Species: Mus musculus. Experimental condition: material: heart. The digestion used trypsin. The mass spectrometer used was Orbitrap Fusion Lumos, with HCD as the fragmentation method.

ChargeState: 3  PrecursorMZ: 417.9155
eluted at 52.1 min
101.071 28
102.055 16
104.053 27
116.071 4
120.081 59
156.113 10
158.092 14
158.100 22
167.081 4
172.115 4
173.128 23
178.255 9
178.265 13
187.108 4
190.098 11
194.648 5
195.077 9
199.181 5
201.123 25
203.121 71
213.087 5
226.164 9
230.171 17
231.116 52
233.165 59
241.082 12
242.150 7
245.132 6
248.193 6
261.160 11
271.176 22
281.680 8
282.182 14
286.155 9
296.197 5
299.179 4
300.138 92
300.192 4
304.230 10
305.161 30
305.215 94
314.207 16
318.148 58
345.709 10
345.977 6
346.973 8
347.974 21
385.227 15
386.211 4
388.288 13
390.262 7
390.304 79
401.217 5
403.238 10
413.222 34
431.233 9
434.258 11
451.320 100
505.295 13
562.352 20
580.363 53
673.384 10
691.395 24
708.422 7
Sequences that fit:
1) MVSLLQEK[+304.2071] [99%]
Mods: a TMTpro tag on K8
Molecular formula: C49[13C]7H99N11[15N]2O16S
Theoretical neutral mass: 1250.7229 Da
Precursor error: +1.4 ppm
Intensity explained: 60%
Bond coverage: 6 of 7
Neutral mass: 1250.725 Da
Residues whose order the peaks leave open: M1-V2
Interpreted peaks:
| m/z | ion |
|---|---|
| 451.320 | y1 |
| 305.215 | cleaved tag |
| 300.138 | b3-H2O |
| 203.121 | a2 |
| 318.148 | b3 |
| 580.363 | y2 |
| 231.116 | b2 |
| 413.222 | b4-H2O |
| 101.071 | Imm-Q |
| 104.053 | Imm-M |
| 201.123 | int(SL) |
| 691.395 | y3-NH3 |
| 173.128 | int(SL-CO) |
| 562.352 | y2-H2O |
| 314.207 | int(SLL) |
| 102.055 | Imm-E |
| 282.182 | int(VSL-H2O) |
| 345.709 | y3-H2O++ |
| 403.238 | a4 |
| 431.233 | b4 |
| 226.164 | y1++ |
| 281.680 | y2-H2O++ |
| 242.150 | int(LQ) |
| 708.422 | y3 |
| 296.197 | int(SLL-H2O) |
| 300.192 | int(VSL) |
| 187.108 | int(VS) |